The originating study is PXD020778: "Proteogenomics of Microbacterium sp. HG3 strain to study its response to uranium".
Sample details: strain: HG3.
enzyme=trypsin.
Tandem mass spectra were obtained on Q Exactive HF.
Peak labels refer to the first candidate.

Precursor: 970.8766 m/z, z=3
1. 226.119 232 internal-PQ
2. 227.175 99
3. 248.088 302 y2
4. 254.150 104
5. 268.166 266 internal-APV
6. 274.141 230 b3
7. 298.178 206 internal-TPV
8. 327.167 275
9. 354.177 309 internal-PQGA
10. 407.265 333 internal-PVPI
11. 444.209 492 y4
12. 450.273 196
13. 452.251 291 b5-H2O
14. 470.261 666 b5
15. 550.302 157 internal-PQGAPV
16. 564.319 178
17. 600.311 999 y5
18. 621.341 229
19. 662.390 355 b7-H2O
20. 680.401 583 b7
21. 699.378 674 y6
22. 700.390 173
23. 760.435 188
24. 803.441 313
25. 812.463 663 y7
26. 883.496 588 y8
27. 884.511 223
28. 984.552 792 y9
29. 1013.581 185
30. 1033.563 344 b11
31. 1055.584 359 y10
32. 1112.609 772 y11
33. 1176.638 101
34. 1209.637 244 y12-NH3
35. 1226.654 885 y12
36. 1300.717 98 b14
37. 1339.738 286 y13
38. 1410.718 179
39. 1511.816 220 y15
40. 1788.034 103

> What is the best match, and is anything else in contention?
{"TATPVPIPQGAPVAVTAINGATAIVRPVND": "99%"}

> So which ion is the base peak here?
m/z 600.311, ion y5, the last 5 residues (RPVND), charge 1+.

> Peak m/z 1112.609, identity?
mz=1112.609; ion=y11; description=the last 11 residues (GATAIVRPVND), charge 1+

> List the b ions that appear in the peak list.
b3, b5, b7, b11 and b14.